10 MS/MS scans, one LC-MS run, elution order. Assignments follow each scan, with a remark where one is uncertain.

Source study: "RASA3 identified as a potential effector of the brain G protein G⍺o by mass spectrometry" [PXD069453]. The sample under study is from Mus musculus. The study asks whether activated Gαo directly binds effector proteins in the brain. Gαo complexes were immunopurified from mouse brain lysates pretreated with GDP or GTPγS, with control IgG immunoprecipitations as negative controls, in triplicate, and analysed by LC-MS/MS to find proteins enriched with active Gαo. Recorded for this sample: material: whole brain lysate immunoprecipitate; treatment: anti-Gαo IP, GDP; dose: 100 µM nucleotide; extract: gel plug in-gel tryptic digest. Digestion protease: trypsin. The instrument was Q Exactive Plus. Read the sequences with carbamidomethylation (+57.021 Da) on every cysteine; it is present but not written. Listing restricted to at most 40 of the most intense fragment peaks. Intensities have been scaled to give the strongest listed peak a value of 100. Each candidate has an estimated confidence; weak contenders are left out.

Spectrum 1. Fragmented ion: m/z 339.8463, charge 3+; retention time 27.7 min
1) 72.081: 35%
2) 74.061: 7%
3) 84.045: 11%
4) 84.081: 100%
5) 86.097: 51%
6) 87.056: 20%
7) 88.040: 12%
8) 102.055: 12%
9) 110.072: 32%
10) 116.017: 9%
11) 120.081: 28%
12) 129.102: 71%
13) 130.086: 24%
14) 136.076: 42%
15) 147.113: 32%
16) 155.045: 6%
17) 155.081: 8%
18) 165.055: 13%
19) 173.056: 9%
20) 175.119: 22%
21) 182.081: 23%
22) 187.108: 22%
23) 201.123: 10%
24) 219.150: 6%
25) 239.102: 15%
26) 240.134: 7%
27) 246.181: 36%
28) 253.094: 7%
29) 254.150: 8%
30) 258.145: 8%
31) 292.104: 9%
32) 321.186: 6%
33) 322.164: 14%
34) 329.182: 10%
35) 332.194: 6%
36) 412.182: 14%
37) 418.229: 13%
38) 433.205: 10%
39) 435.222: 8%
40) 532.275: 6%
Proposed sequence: NDLEKGDVK (strong, 90%)
Matched intensity: 55% | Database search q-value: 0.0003 | Neutral mass: 1016.517 Da | Stretches of unproven order: N1-K5, G6-D7
Identified fragments: 72.081 = imm(V), 74.061 = y1^2, 84.045 = imm(E-18), 84.081 = imm(K-17), 86.097 = imm(L/I), 87.056 = a1, 88.040 = imm(D), 102.055 = imm(E), 129.102 = y1-18, 130.086 = y1-17, 147.113 = y1, 246.181 = y2, 329.182 = y6-18^2, 418.229 = y4

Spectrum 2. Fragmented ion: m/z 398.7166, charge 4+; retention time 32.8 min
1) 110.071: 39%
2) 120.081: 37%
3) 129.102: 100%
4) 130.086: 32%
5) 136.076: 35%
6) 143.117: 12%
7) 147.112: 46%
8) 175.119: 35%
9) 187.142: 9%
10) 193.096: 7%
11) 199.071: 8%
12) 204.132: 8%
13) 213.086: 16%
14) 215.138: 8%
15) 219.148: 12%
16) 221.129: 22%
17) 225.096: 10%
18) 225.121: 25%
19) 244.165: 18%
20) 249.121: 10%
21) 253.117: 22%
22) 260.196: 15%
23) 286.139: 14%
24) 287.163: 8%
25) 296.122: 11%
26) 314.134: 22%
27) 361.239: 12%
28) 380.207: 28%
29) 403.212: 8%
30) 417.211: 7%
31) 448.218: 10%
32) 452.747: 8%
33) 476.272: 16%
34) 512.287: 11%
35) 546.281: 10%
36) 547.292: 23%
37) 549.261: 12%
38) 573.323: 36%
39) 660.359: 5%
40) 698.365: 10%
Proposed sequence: LKETHSHVSPDTIK (very strong, 99%)
Matched intensity: 45% | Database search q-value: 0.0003 | Neutral mass: 1590.837 Da | Stretches of unproven order: L1-H7
Identified fragments: 110.071 = imm(H), 129.102 = y1-18, 130.086 = y1-17, 147.112 = y1, 260.196 = y2, 287.163 = y5^2, 296.122 = internal-PDT-18, 314.134 = internal-PDT, 361.239 = y3, 417.211 = b7^2, 476.272 = y4, 573.323 = y5, 660.359 = y6

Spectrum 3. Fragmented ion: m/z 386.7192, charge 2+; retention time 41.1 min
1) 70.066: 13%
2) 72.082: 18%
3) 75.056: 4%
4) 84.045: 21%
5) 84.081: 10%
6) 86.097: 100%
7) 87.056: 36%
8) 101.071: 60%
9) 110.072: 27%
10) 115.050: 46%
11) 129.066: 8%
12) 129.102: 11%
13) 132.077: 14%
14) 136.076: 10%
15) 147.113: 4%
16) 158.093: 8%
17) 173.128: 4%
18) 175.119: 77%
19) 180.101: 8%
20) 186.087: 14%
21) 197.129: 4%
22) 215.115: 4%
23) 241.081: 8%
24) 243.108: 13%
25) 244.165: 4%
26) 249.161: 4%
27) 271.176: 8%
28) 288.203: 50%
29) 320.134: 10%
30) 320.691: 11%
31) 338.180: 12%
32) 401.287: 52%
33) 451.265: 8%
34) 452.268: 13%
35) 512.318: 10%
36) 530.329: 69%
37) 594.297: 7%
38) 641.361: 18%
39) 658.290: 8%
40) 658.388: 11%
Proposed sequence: GGQELIR (very strong, 99%)
Matched intensity: 74% | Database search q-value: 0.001 | Neutral mass: 771.424 Da | Stretches of unproven order: none
Identified fragments: 84.045 = imm(E-18), 86.097 = imm(L/I), 87.056 = a2, 101.071 = imm(Q), 115.050 = b2, 158.093 = y1-17, 175.119 = y1, 186.087 = internal-GQ, 215.115 = a3, 243.108 = b3, 271.176 = y2-17, 288.203 = y2, 320.691 = y5-18^2, 401.287 = y3, 512.318 = y4-18, 530.329 = y4, 641.361 = y5-17, 658.388 = y5

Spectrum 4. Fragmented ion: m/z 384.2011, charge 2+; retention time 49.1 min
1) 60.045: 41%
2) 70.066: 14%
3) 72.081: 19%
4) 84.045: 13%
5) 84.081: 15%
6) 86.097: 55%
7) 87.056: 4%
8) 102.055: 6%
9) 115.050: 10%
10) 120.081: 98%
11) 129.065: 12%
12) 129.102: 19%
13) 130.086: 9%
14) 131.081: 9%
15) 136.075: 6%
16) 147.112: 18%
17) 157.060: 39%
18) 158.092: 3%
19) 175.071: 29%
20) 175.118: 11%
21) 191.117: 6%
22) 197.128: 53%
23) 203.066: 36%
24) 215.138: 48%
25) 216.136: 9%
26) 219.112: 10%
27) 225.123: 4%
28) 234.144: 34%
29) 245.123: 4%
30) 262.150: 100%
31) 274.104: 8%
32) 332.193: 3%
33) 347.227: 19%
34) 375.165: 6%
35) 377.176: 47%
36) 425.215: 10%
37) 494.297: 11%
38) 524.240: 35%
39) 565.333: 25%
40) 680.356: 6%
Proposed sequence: SDAFLSK (very strong, 99%)
Matched intensity: 50% | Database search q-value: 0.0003 | Neutral mass: 766.388 Da | Stretches of unproven order: none
Identified fragments: 60.045 = a1, 84.081 = imm(K-17), 86.097 = imm(L/I), 120.081 = imm(F), 129.102 = y1-18, 130.086 = y1-17, 147.112 = y1, 175.071 = a2, 191.117 = internal-AF-28, 203.066 = b2, 216.136 = y2-18, 219.112 = internal-AF, 234.144 = y2, 274.104 = b3, 332.193 = internal-AFL, 347.227 = y3, 494.297 = y4, 565.333 = y5, 680.356 = y6

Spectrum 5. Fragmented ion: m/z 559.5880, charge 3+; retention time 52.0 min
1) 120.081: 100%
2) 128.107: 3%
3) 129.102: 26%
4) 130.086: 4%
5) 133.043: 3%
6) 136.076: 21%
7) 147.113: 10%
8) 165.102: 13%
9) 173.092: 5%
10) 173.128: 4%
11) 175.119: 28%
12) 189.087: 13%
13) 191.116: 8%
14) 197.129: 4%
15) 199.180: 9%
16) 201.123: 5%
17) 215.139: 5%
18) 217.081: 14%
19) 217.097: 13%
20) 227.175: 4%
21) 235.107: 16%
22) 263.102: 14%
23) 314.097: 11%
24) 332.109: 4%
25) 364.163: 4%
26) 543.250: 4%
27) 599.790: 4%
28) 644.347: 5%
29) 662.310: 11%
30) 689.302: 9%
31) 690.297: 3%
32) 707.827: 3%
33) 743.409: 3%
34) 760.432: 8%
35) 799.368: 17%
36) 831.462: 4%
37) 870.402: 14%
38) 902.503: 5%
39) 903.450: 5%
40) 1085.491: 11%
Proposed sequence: FDSELSQAHEETQR (very strong, 99%)
Matched intensity: 61% | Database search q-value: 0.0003 | Neutral mass: 1675.742 Da | Stretches of unproven order: F1-D2, S3-E4, S6-Q7, E10-Q13
Identified fragments: 120.081 = imm(F), 173.128 = internal-LS-28, 175.119 = y1, 189.087 = internal-SE-28, 201.123 = internal-LS, 217.081 = internal-SE, 235.107 = a2, 263.102 = b2, 314.097 = internal-DSE-18, 332.109 = internal-DSE, 543.250 = y9^2, 599.790 = y10^2, 662.310 = y5, 707.827 = y12^2, 799.368 = y6, 870.402 = y7, 1085.491 = y9

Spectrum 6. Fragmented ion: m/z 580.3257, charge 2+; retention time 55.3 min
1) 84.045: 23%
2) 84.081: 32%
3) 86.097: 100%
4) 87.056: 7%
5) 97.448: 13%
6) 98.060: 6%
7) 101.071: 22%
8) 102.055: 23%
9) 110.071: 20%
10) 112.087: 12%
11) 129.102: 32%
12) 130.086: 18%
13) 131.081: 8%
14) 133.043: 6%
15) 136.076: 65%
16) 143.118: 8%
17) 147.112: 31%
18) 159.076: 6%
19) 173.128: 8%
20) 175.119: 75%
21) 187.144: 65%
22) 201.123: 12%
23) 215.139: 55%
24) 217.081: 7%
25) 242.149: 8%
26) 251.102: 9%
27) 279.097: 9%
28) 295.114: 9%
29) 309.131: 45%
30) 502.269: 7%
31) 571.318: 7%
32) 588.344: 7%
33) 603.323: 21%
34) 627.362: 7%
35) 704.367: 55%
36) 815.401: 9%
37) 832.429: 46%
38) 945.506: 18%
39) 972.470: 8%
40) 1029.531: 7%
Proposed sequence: TLLQTTGAQAR (very strong, 99%)
Matched intensity: 58% | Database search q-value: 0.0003 | Neutral mass: 1158.637 Da | Stretches of unproven order: T1-L2, G7-A10
Identified fragments: 84.045 = imm(Q-17), 86.097 = imm(L/I), 101.071 = imm(Q), 112.087 = imm(R-17), 131.081 = internal-TG-28, 159.076 = internal-TG, 175.119 = y1, 187.144 = a2, 215.139 = b2, 242.149 = internal-LQ, 502.269 = y5, 571.318 = parent-18^2, 603.323 = y6, 704.367 = y7, 815.401 = y8-17, 832.429 = y8, 945.506 = y9

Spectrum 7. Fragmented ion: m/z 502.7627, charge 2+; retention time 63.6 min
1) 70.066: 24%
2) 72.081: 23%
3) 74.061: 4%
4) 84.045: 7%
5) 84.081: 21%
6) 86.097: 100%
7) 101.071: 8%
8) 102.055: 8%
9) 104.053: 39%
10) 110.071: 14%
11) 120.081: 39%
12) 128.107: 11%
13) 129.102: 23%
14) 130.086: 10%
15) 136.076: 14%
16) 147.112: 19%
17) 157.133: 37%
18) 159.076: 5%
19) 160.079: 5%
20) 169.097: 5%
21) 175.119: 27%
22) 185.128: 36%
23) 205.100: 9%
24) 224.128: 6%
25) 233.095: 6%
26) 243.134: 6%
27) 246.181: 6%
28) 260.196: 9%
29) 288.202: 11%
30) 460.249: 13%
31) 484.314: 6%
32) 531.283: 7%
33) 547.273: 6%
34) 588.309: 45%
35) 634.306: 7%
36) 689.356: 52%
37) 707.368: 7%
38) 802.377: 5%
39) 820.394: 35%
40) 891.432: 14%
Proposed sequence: LAMTGAGIDR (very strong, 99%)
Matched intensity: 60% | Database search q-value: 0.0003 | Neutral mass: 1003.511 Da | Stretches of unproven order: G7-D9
Identified fragments: 74.061 = imm(T), 86.097 = imm(L/I), 104.053 = imm(M), 157.133 = a2, 159.076 = internal-TG, 175.119 = y1, 185.128 = b2, 205.100 = internal-MT-28, 233.095 = internal-MT, 460.249 = y4, 531.283 = y5, 588.309 = y6, 689.356 = y7, 802.377 = y8-18, 820.394 = y8, 891.432 = y9

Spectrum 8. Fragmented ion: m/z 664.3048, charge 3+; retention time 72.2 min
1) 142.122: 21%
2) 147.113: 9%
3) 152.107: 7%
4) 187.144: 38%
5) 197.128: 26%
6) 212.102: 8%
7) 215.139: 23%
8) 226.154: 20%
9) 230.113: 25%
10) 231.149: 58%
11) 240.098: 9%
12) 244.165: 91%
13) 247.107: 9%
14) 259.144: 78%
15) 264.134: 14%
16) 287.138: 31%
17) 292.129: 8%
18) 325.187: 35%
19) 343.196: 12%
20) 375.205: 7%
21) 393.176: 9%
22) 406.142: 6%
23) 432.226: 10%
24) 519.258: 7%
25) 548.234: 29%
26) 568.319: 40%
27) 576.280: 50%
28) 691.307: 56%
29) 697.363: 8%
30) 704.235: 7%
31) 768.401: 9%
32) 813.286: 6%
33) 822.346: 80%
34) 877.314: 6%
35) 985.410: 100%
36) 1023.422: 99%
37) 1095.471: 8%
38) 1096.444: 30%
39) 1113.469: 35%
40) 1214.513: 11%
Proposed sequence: SGETNGYLDGTQAEPAAGPR (weak, 60%)
Neutral mass: 1989.893 Da
Identified fragments: 519.258 = y11-17^2, 568.319 = y6, 576.280 = y12-18^2, 697.363 = y7, 768.401 = y8, 1095.471 = b11

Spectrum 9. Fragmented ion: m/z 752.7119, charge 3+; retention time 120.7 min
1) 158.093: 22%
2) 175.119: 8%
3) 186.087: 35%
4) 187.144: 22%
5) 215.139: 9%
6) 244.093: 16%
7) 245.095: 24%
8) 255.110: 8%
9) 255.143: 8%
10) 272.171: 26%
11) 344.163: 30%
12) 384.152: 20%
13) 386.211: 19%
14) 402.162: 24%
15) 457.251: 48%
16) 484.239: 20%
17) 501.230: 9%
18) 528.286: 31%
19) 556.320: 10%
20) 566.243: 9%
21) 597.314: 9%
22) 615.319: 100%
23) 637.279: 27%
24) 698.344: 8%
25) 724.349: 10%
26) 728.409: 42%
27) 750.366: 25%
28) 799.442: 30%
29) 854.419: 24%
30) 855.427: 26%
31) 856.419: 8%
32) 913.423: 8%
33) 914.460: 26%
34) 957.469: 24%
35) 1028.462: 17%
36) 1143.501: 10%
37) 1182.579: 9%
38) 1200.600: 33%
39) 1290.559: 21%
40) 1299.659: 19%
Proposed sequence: NASEVPM[+15.9949]VLVGTQDAISAANPR (very strong, 99%)
Matched intensity: 71% | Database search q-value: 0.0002 | Neutral mass: 2255.114 Da | Stretches of unproven order: N1-A2, S3-E4, P6-L9, G11-Q13
Identified fragments: 158.093 = a2, 175.119 = y1, 186.087 = b2, 244.093 = internal-QD, 245.095 = internal-PM[+15.9949], 255.110 = b3-18, 255.143 = y2-17, 272.171 = y2, 344.163 = internal-VPM[+15.9949], 384.152 = b4-18, 386.211 = y3, 402.162 = b4, 457.251 = y4, 501.230 = b5, 528.286 = y5, 597.314 = y6-18, 615.319 = y6, 728.409 = y7, 799.442 = y8, 914.460 = y9, 957.469 = b9, 1182.579 = y12-18, 1200.600 = y12, 1299.659 = y13

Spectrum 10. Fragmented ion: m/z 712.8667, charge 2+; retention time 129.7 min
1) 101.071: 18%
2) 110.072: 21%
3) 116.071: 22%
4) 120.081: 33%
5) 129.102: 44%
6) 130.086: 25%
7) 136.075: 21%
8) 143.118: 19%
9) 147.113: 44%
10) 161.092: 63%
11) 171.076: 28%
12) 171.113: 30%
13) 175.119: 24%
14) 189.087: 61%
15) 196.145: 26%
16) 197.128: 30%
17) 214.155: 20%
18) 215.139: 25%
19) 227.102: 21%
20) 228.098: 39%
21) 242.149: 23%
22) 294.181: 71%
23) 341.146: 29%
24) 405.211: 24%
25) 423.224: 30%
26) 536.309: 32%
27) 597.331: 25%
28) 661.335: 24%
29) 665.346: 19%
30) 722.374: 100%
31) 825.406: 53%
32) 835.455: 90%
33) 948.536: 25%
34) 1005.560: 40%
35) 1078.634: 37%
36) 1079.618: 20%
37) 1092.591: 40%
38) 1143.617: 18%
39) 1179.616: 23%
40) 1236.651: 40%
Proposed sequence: TSGSSGLLGEIEFK (very strong, 99%)
Matched intensity: 67% | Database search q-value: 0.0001 | Neutral mass: 1423.719 Da | Stretches of unproven order: T1-S2
Identified fragments: 120.081 = imm(F), 129.102 = y1-18, 130.086 = y1-17, 143.118 = internal-GL-28, 147.113 = y1, 161.092 = a2, 171.076 = b2-18, 171.113 = internal-GL, 189.087 = b2, 228.098 = b3-18, 294.181 = y2, 405.211 = y3-18, 423.224 = y3, 536.309 = y4, 665.346 = y5, 722.374 = y6, 835.455 = y7, 948.536 = y8, 1005.560 = y9, 1092.591 = y10, 1179.616 = y11, 1236.651 = y12